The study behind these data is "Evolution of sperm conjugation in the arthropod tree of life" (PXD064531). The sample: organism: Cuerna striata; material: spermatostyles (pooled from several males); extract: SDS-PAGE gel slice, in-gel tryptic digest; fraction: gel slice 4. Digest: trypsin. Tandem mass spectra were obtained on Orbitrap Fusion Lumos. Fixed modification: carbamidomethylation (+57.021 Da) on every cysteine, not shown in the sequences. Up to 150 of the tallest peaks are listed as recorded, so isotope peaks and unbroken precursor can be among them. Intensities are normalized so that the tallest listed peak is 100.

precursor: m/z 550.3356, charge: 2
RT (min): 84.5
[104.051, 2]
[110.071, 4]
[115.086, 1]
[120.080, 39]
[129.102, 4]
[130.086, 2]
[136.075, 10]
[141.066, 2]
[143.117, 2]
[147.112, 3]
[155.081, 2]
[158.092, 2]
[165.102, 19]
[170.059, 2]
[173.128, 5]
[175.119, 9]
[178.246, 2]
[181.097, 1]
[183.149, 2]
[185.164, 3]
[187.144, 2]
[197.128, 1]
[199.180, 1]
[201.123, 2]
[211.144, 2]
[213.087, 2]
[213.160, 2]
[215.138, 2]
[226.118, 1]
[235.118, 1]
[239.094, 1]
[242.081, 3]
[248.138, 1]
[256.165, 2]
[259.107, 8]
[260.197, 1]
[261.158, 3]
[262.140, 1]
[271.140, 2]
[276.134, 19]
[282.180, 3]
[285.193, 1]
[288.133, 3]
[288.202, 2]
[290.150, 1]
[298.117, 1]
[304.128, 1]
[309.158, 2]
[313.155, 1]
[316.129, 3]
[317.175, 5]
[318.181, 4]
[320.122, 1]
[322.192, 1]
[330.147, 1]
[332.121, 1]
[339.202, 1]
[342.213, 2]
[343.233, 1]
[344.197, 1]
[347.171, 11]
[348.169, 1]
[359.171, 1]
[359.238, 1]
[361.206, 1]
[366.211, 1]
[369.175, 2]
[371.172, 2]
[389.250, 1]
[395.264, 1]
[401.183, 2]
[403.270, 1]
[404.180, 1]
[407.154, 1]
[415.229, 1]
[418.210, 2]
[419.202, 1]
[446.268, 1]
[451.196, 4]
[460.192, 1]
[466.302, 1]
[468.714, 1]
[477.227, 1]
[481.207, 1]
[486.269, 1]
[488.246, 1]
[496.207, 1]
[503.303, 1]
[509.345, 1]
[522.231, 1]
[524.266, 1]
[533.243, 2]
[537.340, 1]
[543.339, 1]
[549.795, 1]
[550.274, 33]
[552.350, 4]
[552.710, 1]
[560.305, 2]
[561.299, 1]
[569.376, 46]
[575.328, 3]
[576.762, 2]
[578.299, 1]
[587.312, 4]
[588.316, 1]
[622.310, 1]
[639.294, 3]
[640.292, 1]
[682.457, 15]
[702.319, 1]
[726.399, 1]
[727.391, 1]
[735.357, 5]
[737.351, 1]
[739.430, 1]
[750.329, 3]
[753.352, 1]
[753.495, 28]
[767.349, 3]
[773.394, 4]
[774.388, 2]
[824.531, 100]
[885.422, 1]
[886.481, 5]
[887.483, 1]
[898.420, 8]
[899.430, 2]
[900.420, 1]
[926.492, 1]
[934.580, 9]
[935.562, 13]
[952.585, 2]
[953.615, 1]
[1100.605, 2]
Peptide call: FQAALPIALR
Match probability: 0.99
Alternatives: n/a
Modifications: none
Monoisotopic mass: 1098.6550 Da
Explained intensity: 56%
Bonds covered: 8 of 9
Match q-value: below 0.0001
Matched peaks:
| m/z | ion |
|---|---|
| 120.080 | imm(F) |
| 158.092 | y1-NH3+ |
| 175.119 | y1+ |
| 183.149 | int LP-CO |
| 211.144 | int LP |
| 248.138 | a2+ |
| 256.165 | int AAL |
| 259.107 | b2-NH3+ |
| 271.140 | int QAA |
| 276.134 | b2+ |
| 282.180 | int ALP |
| 285.193 | y5++ |
| 288.202 | y2+ |
| 330.147 | b3-NH3+ |
| 342.213 | y3-NH3+ |
| 347.171 | b3+ |
| 359.238 | y3+ |
| 395.264 | int ALPI |
| 401.183 | b4-NH3+ |
| 418.210 | b4+ |
| 552.350 | y5-NH3+ |
| 569.376 | y5+ |
| 682.457 | y6+ |
| 753.495 | y7+ |
| 824.531 | y8+ |
| 935.562 | y9-NH3+ |
| 952.585 | y9+ |